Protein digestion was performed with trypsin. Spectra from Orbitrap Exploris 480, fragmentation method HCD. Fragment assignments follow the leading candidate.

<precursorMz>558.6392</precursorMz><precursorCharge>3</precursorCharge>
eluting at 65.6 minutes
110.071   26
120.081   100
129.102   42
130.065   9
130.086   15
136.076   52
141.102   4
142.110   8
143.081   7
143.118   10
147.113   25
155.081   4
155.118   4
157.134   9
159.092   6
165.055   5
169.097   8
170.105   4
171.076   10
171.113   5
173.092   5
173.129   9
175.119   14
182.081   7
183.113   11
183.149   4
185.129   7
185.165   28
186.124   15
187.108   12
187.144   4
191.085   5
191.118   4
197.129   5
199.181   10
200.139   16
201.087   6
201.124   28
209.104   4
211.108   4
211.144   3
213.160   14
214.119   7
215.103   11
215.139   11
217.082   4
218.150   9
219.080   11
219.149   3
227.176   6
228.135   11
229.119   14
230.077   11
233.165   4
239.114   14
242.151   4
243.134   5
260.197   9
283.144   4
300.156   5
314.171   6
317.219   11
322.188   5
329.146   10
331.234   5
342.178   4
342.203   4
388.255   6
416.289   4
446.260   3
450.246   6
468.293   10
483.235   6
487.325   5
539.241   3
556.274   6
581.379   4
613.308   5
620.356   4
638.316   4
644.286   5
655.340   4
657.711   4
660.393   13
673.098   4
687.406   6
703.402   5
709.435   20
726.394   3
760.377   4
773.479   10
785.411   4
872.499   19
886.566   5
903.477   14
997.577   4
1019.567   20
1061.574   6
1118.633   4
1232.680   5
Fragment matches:
ion	m/z
y1 +K	147.113
y2 +I	260.197
y3 +A	331.234
y4 +H	468.293
y5 +I	581.379
y7 +GA	709.435
y8 +Y	872.499
y9 +F	1019.567
y10 +V	1118.633
y11 +N	1232.680
b2 +VD	215.103
b3 +N	329.146
b5 +IN	556.274
b6 +V	655.340
y1-H2O	129.102
y1-NH3	130.086
b5-NH3	539.241
b6-NH3	638.316
a2	187.108
GAI internal	242.151
AIH internal	322.188
NIN internal	342.178
imm. H	110.071
imm. F	120.081
imm. Y	136.076
Potential peptides:
1. VDNINVFYGAIHAIK	very strong
Theoretical neutral mass: 1672.8937 Da; Error: +1.2 ppm; Explained intensity: 43%; Backbone bonds with an ion: 12 of 14; Measured neutral mass: 1672.896 Da